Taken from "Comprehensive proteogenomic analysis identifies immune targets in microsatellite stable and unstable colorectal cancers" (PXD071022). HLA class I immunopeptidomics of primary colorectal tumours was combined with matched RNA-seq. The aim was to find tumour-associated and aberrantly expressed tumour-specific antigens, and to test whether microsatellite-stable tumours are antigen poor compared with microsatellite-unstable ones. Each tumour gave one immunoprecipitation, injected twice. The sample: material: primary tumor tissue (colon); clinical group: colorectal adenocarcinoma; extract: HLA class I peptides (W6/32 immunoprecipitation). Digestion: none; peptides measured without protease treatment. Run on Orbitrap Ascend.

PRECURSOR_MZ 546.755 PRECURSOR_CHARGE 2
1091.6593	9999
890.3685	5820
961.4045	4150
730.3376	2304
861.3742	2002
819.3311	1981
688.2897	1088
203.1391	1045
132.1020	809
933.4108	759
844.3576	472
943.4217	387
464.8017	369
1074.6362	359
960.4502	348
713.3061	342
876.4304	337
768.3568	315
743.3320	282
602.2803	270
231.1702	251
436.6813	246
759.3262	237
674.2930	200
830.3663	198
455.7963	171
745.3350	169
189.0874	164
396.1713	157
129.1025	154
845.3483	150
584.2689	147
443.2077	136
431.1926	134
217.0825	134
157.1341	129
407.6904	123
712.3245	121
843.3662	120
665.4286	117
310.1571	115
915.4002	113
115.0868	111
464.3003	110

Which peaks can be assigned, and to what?
y1 +L (132.1020) | y2 +A (203.1391) | y8 (876.4304) | b2 +SE (217.0825) | b6 (688.2897) | b7 +M (819.3311) | b8 +A (890.3685) | b9 +A (961.4045) | b8-H2O 2+ (436.6813) | a2 (189.0874) | a9 (933.4108)

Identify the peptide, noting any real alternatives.
SEAREDMAAL
Match confidence: 99%